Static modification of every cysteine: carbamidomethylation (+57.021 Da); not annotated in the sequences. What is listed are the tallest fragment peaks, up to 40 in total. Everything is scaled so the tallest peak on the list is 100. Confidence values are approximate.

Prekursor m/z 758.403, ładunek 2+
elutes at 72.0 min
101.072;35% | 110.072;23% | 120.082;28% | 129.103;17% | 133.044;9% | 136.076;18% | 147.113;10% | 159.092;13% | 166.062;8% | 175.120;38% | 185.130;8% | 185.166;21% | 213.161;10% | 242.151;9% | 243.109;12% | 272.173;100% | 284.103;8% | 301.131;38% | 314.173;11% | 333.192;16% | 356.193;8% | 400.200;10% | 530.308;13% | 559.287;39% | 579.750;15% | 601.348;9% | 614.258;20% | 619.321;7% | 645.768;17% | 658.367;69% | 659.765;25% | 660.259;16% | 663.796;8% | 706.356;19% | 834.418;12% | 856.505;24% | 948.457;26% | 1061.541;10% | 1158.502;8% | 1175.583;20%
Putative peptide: VLQNLNQFPESAR [0.99]
PTMs: none
Chemical formula: C66H106N20O21
Backbone bonds with an ion: 9 of 12
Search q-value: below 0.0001
Observed mass: 1514.791 Da
Residues whose order the peaks leave open: V1-L2, P9-E10, S11-A12
Peak identities: 101.072 imm Q; 120.082 imm F; 175.120 y1; 185.166 a2; 213.161 b2; 333.192 y3; 356.193 internal LQN; 559.287 y5; 706.356 y6; 834.418 y7; 948.457 y8; 1061.541 y9; 1175.583 y10
Probably mixed in: YHVVDHEYDCVVVGAGGAGLR [z=3] - 301.131 b2; 400.200 b3; 530.308 y6; 601.348 y7; 658.367 y8; 856.505 y10

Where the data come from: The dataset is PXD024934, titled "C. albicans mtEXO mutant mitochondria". The sample was prepared from Candida albicans. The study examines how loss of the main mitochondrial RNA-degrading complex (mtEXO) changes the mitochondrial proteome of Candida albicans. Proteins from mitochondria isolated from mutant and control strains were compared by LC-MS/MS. Protein cleavage by trypsin. Mass spectrometer LTQ Orbitrap Elite, fragmentation HCD.